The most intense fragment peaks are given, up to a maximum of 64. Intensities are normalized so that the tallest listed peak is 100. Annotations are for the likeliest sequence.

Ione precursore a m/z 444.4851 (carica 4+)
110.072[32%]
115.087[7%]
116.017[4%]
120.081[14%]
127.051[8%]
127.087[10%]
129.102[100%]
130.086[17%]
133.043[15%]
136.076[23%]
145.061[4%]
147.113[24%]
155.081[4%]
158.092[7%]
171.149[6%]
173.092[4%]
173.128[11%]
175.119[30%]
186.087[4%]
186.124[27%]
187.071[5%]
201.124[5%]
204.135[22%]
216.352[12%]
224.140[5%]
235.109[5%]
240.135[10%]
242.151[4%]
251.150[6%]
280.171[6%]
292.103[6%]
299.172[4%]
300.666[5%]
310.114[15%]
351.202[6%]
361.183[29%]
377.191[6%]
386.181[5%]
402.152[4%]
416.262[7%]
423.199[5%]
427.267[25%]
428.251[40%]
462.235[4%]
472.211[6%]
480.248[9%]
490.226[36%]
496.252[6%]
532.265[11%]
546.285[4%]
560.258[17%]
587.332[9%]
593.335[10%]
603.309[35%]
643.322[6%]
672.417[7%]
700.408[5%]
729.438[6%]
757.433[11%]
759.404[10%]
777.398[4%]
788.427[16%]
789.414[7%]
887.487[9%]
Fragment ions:
175.119,y1+
361.183,y3+
490.226,y4+
603.309,y5+
788.427,y7+
887.487,y8+
310.114,b3+
423.199,b4+
560.258,b5+
158.092,y1-NH3+
472.211,y4-H2O+
292.103,b3-H2O+
386.181,b8-H2O++
145.061,a2+
532.265,a5+
428.251,int GKLE
110.072,immonium H
Top hit: GDHIHAGTVVGKLEGER
Match confidence: secure, 99%
Not ruled out: none close
PTMs: none | Chemical formula: C75H123N25O25 | Calculated monoisotopic mass: 1773.9122 Da | Mass error: -0.5 ppm | Share of listed intensity explained: 37% | Bonds covered: 9 of 16 | Measured neutral mass: 1773.911 Da | Cleavage: one end was not made by the enzyme | Stretches of unproven order: G1-H3, A6-V9, G11-K12, G15-E16

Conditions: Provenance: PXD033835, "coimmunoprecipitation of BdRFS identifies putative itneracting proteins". The sample analysed here came from Brachypodium distachyon. Experimental condition: material: leaf; health: healthy; extract: co-immunoprecipitation eluate, in-gel trypsin digest. Digestion was done with trypsin. Measurements were performed with Q Exactive HF as the instrument. Processing: isotope clusters collapsed and converted to charge 1; other peaks left as measured.